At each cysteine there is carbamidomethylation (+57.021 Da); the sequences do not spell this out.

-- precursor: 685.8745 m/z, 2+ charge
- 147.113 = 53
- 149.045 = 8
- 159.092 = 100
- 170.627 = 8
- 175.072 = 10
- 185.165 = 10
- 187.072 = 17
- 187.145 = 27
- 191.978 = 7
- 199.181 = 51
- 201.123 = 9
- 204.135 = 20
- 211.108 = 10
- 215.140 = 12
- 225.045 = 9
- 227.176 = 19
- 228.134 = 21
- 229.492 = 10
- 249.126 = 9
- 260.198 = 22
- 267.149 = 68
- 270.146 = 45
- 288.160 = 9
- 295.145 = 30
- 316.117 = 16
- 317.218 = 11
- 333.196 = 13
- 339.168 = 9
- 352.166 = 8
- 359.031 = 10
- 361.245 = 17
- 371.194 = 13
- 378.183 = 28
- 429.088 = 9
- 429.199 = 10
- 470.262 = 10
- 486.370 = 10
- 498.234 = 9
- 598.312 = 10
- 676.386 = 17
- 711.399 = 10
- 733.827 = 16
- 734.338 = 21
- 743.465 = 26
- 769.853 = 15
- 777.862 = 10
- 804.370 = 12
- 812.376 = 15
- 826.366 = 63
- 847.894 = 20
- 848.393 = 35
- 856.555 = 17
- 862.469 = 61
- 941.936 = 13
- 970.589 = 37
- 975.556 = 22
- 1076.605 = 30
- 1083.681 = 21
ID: FFTIWDTVTLK
Posterior probability: 0.99
Molecular formula: C68H99N13O17 | Monoisotopic mass: 1369.7282 Da | Bonds covered: 7 of 10 | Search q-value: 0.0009 | Neutral mass: 1369.734 Da
Fragment matches: 147.113 -> y1; 260.198 -> y2; 361.245 -> y3; 676.386 -> y6; 862.469 -> y7; 975.556 -> y8; 1076.605 -> y9; 295.145 -> b2; 378.183 -> b3-H2O; 267.149 -> a2; 159.092 -> imm. W
Probable second peptide in the scan: SSILNIEQIILK (2+), giving 175.072 -> b2; 743.465 -> y6; 856.555 -> y7; 970.589 -> y8; 1083.681 -> y9

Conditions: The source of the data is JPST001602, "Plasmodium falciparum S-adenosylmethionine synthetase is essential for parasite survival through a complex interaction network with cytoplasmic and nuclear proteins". Conditions of this sample: organism: Plasmodium falciparum; strain: NF54; extract: streptavidin pull-down of biotinylated proteins; method: nanoLC-MS/MS Orbitrap Exploris 480 DDA positive mode. Protein digestion was performed with trypsin. Fragmentation used: HCD.